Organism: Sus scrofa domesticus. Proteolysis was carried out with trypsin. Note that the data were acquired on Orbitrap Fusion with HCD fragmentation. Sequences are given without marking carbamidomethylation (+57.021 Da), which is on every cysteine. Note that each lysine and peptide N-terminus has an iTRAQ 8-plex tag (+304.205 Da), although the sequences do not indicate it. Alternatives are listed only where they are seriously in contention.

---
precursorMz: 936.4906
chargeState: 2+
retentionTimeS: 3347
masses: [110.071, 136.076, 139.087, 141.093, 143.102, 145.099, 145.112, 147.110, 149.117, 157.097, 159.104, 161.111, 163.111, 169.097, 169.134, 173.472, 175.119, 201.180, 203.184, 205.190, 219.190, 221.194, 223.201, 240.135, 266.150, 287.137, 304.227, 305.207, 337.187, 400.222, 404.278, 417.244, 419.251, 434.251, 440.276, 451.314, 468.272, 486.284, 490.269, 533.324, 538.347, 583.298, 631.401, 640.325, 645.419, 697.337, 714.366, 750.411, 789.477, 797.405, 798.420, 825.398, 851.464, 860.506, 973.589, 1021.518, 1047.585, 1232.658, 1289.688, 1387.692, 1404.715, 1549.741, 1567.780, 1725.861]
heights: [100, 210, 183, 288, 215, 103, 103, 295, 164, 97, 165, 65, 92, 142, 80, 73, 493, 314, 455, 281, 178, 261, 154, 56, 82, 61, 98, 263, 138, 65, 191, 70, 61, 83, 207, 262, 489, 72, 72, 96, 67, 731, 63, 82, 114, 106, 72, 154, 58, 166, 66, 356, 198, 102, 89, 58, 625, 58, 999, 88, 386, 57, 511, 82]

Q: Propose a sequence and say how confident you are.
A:
1) YDGGQPVTGYLLER [99%]

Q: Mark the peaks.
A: [(136.076, "Y immonium"), (175.119, "y1+"), (287.137, "y2-NH3+"), (400.222, "y3-NH3+"), (417.244, "y3+"), (440.276, "a1+"), (468.272, "b1+"), (583.298, "b2+"), (640.325, "b3+"), (697.337, "b4+"), (750.411, "y6+"), (797.405, "a5+"), (825.398, "b5+"), (851.464, "y7+"), (1021.518, "b7+"), (1047.585, "y9+"), (1232.658, "y11+"), (1289.688, "y12+"), (1387.692, "y13-NH3+"), (1404.715, "y13+")]

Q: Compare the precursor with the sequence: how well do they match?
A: Theoretical m/z 936.4939; mass error -3.5 ppm.

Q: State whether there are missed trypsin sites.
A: There are none.

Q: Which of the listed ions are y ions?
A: y1, y3, y6, y7, y9, y11, y12 and y13.

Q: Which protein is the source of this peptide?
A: Myosin-binding protein C, fast-type (MYBPC2, A0A5G2QJC1), residues 764 to 777; number of other genes with the same peptide: 10.